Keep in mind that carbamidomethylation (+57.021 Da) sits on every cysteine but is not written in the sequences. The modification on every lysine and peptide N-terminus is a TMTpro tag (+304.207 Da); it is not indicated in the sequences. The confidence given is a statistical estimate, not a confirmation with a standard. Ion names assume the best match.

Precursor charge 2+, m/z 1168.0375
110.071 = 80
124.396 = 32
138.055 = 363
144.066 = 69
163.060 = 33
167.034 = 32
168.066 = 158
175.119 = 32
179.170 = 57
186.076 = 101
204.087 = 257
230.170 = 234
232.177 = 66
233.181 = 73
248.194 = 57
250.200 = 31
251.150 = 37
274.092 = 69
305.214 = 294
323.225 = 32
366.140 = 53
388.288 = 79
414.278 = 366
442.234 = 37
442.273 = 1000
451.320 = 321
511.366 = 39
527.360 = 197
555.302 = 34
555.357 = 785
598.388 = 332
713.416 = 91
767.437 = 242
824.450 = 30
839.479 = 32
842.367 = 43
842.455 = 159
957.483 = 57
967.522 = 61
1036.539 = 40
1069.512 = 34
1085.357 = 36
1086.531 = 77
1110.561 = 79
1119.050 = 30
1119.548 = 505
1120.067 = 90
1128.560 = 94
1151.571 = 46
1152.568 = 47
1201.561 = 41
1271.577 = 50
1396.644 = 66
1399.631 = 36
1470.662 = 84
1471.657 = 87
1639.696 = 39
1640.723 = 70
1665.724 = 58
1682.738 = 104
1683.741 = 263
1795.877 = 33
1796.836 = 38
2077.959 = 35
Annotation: 110.071 imm H, 305.214 intact tag, 414.278 a1, 442.273 b1, 451.320 y1, 527.360 a2, 555.357 b2, 598.388 y2, 713.416 y3, 767.437 b4, 824.450 y4-18, 842.455 y4, 957.483 y5, 967.522 b6, 1036.539 b7-98, 1086.531 y6, 1119.050 parent-98^2, 1151.571 b8-98, 1152.568 b8-98 M+1, 1201.561 y7, 1470.662 y10-98, 1471.657 y10-98 M+1, 1639.696 b12-98, 1682.738 y12-98
Sequence: HLPDAES[Phospho]DEDEDFK (confidence 0.99)
Modified residues: phosphorylation on S7 | Intensity explained: 57% | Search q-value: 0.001 | From protein: Septin-2 (SEPTIN2, Q15019) | Precursor neutral mass: 2334.060 Da | Residues the ladder does not order: P3-D4, A5-E6

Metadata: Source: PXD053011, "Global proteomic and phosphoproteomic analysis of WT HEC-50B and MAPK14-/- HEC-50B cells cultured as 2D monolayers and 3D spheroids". In terms of species, the sample is from Homo sapiens. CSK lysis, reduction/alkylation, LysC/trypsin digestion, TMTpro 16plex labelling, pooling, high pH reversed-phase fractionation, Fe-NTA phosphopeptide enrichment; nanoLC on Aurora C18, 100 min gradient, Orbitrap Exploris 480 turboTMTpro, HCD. Sample details: strain: HEC-50B; material: cells; time: 12 days culture; extract: phosphopeptides (Fe-NTA enrichment); mixed conditions: wild type and MAPK14 knockout, 2D monolayer and 3D spheroid; fraction: 4. Cleaved with trypsin. MS/MS on Orbitrap Exploris 480, fragmentation by HCD.